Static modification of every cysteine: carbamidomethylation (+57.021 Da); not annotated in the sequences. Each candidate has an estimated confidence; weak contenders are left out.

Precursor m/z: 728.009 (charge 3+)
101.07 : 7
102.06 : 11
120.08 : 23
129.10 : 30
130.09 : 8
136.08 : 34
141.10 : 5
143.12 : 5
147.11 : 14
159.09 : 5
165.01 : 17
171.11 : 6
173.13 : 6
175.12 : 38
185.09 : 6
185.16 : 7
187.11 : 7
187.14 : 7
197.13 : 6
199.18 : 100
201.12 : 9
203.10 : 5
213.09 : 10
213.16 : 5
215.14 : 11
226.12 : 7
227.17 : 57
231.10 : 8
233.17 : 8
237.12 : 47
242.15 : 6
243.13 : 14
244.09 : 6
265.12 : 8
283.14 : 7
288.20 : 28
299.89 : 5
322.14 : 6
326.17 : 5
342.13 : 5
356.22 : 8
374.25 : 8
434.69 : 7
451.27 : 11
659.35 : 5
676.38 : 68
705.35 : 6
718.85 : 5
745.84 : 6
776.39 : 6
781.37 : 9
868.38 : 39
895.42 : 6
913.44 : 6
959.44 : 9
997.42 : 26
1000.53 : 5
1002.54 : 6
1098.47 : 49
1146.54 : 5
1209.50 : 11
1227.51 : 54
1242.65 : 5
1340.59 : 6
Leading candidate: TYGADLASVDFQ(+0.98)HASEDARK, probability 0.90
Modified residues: deamidation on Q12 | Elemental formula: C93H140N26O35 | Explained intensity: 25% | Species: Homo sapiens | Measured neutral mass: 2181.005 Da | Stretches of unproven order: T1-Y2, D5-L6, S8-Q12, S15-D17, A18-R19
Assigned peaks:
101.07 : 7 <unassigned>
102.06 : 11 <imm. E>
120.08 : 23 <imm. F>
129.10 : 30 <y1-H2O>
130.09 : 8 <y1-NH3>
136.08 : 34 <imm. Y>
141.10 : 5 <unassigned>
143.12 : 5 <unassigned>
147.11 : 14 <y1>
159.09 : 5 <unassigned>
165.01 : 17 <unassigned>
171.11 : 6 <unassigned>
173.13 : 6 <unassigned>
175.12 : 38 <unassigned>
185.09 : 6 <unassigned>
185.16 : 7 <unassigned>
187.11 : 7 <unassigned>
187.14 : 7 <unassigned>
197.13 : 6 <unassigned>
199.18 : 100 <unassigned>
201.12 : 9 <unassigned>
203.10 : 5 <unassigned>
213.09 : 10 <unassigned>
213.16 : 5 <unassigned>
215.14 : 11 <unassigned>
226.12 : 7 <unassigned>
227.17 : 57 <unassigned>
231.10 : 8 <unassigned>
233.17 : 8 <unassigned>
237.12 : 47 <a2>
242.15 : 6 <unassigned>
243.13 : 14 <unassigned>
244.09 : 6 <GAD internal>
265.12 : 8 <b2>
283.14 : 7 <unassigned>
288.20 : 28 <unassigned>
299.89 : 5 <unassigned>
322.14 : 6 <b3>
326.17 : 5 <unassigned>
342.13 : 5 <unassigned>
356.22 : 8 <unassigned>
374.25 : 8 <y3>
434.69 : 7 <unassigned>
451.27 : 11 <unassigned>
659.35 : 5 <unassigned>
676.38 : 68 <unassigned>
705.35 : 6 <y6>
718.85 : 5 <unassigned>
745.84 : 6 <y13 2+>
776.39 : 6 <y7>
781.37 : 9 <y14 2+>
868.38 : 39 <unassigned>
895.42 : 6 <y16 2+>
913.44 : 6 <y8>
959.44 : 9 <y18 2+>
997.42 : 26 <unassigned>
1000.53 : 5 <unassigned>
1002.54 : 6 <unassigned>
1098.47 : 49 <unassigned>
1146.54 : 5 <unassigned>
1209.50 : 11 <unassigned>
1227.51 : 54 <unassigned>
1242.65 : 5 <unassigned>
1340.59 : 6 <unassigned>

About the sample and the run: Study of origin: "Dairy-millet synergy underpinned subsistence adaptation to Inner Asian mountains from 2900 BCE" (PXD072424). Sample organism: Homo sapiens. Sample conditions: material: dental calculus; extract: EDTA demineralization, FASP tryptic digest. Digested with trypsin. For these measurements the instrument was Q Exactive HF.